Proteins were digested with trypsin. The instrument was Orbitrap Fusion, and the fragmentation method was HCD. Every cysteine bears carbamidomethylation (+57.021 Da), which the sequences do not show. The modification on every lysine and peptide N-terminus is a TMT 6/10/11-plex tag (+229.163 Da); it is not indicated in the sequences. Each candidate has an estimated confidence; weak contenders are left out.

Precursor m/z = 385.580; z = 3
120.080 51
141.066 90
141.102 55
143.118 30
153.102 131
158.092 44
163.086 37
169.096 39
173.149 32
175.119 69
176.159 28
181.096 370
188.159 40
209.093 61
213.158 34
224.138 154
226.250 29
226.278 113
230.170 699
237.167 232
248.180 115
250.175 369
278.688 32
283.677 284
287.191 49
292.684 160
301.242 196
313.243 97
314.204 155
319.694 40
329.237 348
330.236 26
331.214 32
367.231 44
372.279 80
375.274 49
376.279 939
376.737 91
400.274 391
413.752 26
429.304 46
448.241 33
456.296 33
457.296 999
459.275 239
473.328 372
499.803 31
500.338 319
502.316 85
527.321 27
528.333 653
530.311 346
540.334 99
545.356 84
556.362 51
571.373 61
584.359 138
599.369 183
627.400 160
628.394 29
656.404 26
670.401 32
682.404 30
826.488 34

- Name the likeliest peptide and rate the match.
  VAGAAT(-18.01)PK
Match confidence: 90%
Other contenders: none

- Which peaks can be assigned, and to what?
  153.102 -> internal-T(-18.01)P-CO | 163.086 -> internal-T(-18.01)P-H2O | 181.096 -> internal-T(-18.01)P | 230.170 -> tag ion | 237.167 -> y2++ | 278.688 -> y3++ | 301.242 -> a1 | 314.204 -> y4++ | 329.237 -> b1 | 372.279 -> a2 | 376.279 -> y1 | 400.274 -> b2 | 413.752 -> y7++ | 429.304 -> a3 | 456.296 -> y2-NH3 | 457.296 -> b3 | 473.328 -> y2 | 500.338 -> a4 | 528.333 -> b4 | 556.362 -> y3 | 571.373 -> a5 | 599.369 -> b5 | 627.400 -> y4 | 682.404 -> b6 | 826.488 -> y7

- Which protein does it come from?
  Histone H1.3 (H1-3, P16402), residues 142 to 149.

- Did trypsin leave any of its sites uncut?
  Missed cleavages: none.

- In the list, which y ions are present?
  y1, y2, y3, y4 and y7.